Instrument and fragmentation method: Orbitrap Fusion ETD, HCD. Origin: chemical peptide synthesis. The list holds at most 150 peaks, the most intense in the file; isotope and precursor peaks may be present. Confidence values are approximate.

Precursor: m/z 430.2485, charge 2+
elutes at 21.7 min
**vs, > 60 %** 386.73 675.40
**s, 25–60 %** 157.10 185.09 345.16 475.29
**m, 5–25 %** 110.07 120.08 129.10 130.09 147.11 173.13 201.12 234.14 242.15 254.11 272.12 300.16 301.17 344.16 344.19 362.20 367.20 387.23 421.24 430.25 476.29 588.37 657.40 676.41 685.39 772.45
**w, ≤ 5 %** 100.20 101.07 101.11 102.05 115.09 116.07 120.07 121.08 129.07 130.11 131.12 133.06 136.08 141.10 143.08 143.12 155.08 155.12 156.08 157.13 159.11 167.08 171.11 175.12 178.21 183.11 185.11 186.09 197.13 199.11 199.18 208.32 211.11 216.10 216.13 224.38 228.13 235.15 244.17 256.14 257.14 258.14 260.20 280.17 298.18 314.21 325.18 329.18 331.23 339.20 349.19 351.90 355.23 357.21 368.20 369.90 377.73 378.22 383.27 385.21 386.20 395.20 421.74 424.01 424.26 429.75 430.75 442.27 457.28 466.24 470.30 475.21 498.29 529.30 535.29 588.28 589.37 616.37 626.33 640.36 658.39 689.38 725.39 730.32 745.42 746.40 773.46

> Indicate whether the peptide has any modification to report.
None to report.

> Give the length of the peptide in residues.
The peptide has 8 residues.

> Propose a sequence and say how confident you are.
* SPSILQSK, very strong

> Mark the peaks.
y7 2+: 386.73
y6: 675.40
a2: 157.10
y4: 475.29
b2: 185.09
y5: 588.37
y7 2+ isotope: 387.23
y6 isotope: 676.41
y2: 234.14
y3: 362.20
prec 2+: 430.25
internal SI-CO: 173.13
y1-H2O: 129.10
y1: 147.11
b3-H2O: 254.11
prec-H2O 2+: 421.24
y6-H2O: 657.40
internal SI: 201.12
y7: 772.45
b3: 272.12
y4 isotope: 476.29
internal LQ: 242.15
y1-NH3: 130.09
y3-H2O: 344.19
b4-H2O: 367.20
y7-H2O 2+: 377.73
internal PSI: 298.18
imm. Q: 101.07
b4: 385.21
y5 isotope: 589.37
b2-H2O: 167.08
prec 2+ isotope: 430.75
y6-H2O isotope: 658.39
internal SILQ: 442.27
internal SIL: 314.21
y2-H2O: 216.13
a4: 357.21
prec-H2O 2+ isotope: 421.74
y7-NH3 2+: 378.22
internal PSI-H2O: 280.17
internal QS: 216.10
y2 isotope: 235.15
internal ILQ: 355.23
y7 isotope: 773.46
y4-H2O: 457.28
a5: 470.30
b5: 498.29
b2 isotope: 186.09
internal LQS: 329.18
internal SI-H2O: 183.11
b4-H2O isotope: 368.20
y1-H2O isotope: 130.11
imm. K: 101.11

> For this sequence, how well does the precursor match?
Taking 430.2478 as the calculated m/z, the error equals +1.6 ppm.